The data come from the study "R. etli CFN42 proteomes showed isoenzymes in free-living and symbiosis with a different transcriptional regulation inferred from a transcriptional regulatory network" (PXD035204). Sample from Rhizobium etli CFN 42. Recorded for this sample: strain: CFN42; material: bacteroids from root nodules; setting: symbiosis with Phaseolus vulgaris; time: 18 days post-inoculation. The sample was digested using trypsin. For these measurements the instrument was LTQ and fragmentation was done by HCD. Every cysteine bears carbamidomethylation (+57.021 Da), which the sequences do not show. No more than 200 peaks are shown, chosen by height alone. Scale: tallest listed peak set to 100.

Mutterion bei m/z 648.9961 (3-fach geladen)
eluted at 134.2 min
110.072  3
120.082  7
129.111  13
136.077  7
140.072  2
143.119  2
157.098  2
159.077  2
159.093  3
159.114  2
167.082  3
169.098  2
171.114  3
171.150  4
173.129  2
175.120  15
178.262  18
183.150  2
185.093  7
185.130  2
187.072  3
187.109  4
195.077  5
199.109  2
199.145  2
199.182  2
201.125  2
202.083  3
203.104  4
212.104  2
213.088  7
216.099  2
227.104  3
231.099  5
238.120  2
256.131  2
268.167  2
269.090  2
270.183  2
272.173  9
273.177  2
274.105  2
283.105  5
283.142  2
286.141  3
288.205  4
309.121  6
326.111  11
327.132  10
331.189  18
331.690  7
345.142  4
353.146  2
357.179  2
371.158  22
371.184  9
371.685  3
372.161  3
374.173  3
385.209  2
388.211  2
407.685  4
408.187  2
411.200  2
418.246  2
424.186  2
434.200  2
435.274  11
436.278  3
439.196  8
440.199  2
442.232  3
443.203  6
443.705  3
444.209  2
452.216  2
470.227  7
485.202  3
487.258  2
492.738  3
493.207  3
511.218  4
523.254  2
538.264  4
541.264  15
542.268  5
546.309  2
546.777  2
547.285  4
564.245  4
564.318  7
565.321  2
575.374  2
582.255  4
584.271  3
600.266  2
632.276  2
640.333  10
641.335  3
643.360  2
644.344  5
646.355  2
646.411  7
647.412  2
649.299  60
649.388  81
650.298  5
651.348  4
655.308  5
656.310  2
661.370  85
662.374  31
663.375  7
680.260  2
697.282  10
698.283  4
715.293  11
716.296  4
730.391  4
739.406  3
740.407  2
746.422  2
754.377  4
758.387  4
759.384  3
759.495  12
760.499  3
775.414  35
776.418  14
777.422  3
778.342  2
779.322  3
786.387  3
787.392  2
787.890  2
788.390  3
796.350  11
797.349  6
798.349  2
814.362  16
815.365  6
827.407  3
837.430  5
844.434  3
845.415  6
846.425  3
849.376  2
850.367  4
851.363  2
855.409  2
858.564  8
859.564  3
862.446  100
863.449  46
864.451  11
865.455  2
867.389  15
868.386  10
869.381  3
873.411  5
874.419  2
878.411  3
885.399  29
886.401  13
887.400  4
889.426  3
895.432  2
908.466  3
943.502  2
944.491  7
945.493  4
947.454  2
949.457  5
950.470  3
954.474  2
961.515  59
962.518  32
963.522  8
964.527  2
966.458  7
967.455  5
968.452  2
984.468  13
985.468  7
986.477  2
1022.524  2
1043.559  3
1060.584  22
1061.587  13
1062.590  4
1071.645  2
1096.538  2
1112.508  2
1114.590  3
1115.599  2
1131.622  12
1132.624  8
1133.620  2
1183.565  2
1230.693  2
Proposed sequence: ETNPSADVAVVSNPEFLR (prob. 99%)
Precursor mass error: +3.9 ppm | Bonds covered: 15 of 17 | Species: Rhizobium etli | Precursor neutral mass: 1943.966 Da | Order taken from the database: P4-A6
What each peak is: 862.45 [y7] | 661.37 [y5] | 961.52 [y8] | 863.45 [y7 13C] | 775.41 [y6] | 962.52 [y8 13C] | 662.37 [y5 13C] | 885.40 [b9] | 1060.58 [y9] | 371.16 [internal PSAD] | 331.19 [y5^2] | 814.36 [b8] | 867.39 [b9-H2O] | 175.12 [y1] | 541.26 [internal PSADVA] | 776.42 [y6 13C] | 1061.59 [y9 13C] | 886.40 [b9 13C] | 984.47 [b10] | 1131.62 [y10] | 715.29 [b7] | 796.35 [b8-H2O] | 864.45 [y7 13C2] | 435.27 [y3] | 868.39 [b9-H2O 13C] | 327.13 [b3-H2O] | 697.28 [b7-H2O] | 963.52 [y8 13C2] | 1132.62 [y10 13C] | 213.09 [b2-H2O] | 944.49 [y8-NH3] | 470.23 [internal PSADV] | 331.69 [y5^2 13C] | 120.08 [immonium F] | 966.46 [b10-H2O] | 985.47 [b10 13C] | 564.32 [y4] | 185.09 [internal PS] | 663.38 [y5 13C2] | 845.42 [y7-NH3] | 815.37 [b8 13C] | 797.35 [b8-H2O 13C] | 231.10 [b2] | 967.46 [b10-H2O 13C] | 644.34 [y5-NH3] | 542.27 [internal PSADVA 13C] | 698.28 [b7-H2O 13C] | 758.39 [y6-NH3] | 171.15 [internal VV-CO] | 187.11 [internal VS] | 582.26 [b6-H2O] | 511.22 [b5-H2O] | 1062.59 [y9 13C2] | 716.30 [b7 13C] | 887.40 [b9 13C2] | 288.21 [y2] | 345.14 [b3] | 547.29 [y4-NH3] | 203.10 [a2] | 945.49 [y8-NH3 13C] | 171.11 [internal VA] | 202.08 [internal SN] | 1043.56 [y9-NH3] | 1114.59 [y10-NH3] | 908.47 [y17^2] | 374.17 [internal PEF] | 869.38 [b9-H2O 13C2] | 286.14 [internal ADV] | 759.38 [y6-NH3 13C] | 227.10 [internal PE] | 167.08 [internal PS-H2O] | 844.43 [y7-H2O] | 372.16 [internal PSAD 13C] | 777.42 [y6 13C2] | 187.07 [internal AD] | 436.28 [y3 13C] | 846.43 [y7-NH3 13C] | 143.12 [internal VA-CO] | 546.31 [y4-H2O] | 1115.60 [y10-NH3 13C] | 159.11 [internal VS-CO] | 212.10 [internal NP] | 600.27 [b6] | 199.11 [internal PE-CO] | 159.08 [internal SA] | 199.15 [internal VV] | 157.10 [internal PS-CO] | 643.36 [y5-H2O] | 943.50 [y8-H2O] | 385.21 [internal DVAV] | 424.19 [b4-H2O] | 1230.69 [y11] | 798.35 [b8-H2O 13C2] | 418.25 [y3-NH3] | 238.12 [internal PSA-H2O] | 1133.62 [y10 13C2] | 487.26 [internal PEFL] | 270.18 [internal VAV] | 388.21 [y6^2] | 216.10 [internal TN] | 256.13 [internal PSA] | 274.11 [internal SAD] | 865.46 [y7 13C3] | 169.10 [internal VS-H2O] | 986.48 [b10 13C2] | 964.53 [y8 13C3] | 357.18 [internal ADVA] | 968.45 [b10-H2O 13C2] | 565.32 [y4 13C]